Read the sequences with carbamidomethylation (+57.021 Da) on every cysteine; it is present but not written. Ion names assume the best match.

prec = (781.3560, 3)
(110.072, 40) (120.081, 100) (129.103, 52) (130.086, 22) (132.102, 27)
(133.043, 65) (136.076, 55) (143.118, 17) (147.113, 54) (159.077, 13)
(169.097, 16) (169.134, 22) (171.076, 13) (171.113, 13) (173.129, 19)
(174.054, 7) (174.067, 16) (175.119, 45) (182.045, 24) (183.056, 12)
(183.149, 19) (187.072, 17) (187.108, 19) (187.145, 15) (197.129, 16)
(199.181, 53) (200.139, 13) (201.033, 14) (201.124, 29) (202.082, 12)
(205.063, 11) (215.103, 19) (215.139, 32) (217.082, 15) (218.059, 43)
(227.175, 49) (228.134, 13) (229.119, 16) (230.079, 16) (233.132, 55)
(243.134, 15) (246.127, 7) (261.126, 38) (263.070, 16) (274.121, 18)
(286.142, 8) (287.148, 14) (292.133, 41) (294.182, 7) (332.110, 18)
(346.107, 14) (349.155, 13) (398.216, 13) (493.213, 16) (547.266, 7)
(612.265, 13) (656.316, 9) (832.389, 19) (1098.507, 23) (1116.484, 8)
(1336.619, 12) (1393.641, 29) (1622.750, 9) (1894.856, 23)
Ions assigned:
- 132.102: y(1) +L
- 292.133: y(2) +C
- 349.155: y(3) +G
- 129.103: b(2) 2+ +KK
- 612.265: b(10) 2+
- 1336.619: b(11) +L
- 1393.641: b(12) +G
- 1894.856: b(17)
- 274.121: y(2)-H2O
- 133.043: immonium C(cam)
Best match: KKEEM(ox)DDLAM(ox)LGIDASDVGCL
Confidence: 90%
Modified residues: oxidation on M5 and oxidation on M10
Chemical formula: C95H160N24O38S3
Precursor mass error: -1.1 ppm
Backbone bonds with an ion: 8 of 20
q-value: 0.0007
Residues whose order the peaks leave open: E3-M10, I13-D17

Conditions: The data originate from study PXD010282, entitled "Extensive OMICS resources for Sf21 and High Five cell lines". The study's record names Spodoptera frugiperda and Trichoplusia ni. Recorded for this sample: strain: Sf21; material: cells; extract: tryptic peptides, high pH reversed-phase prefractionated; method: MaxQuant Andromeda peak list, HCD FTMS. The proteins were cleaved with trypsin. Fragment peaks have been charge-reduced to 1+ wherever their charge could be determined.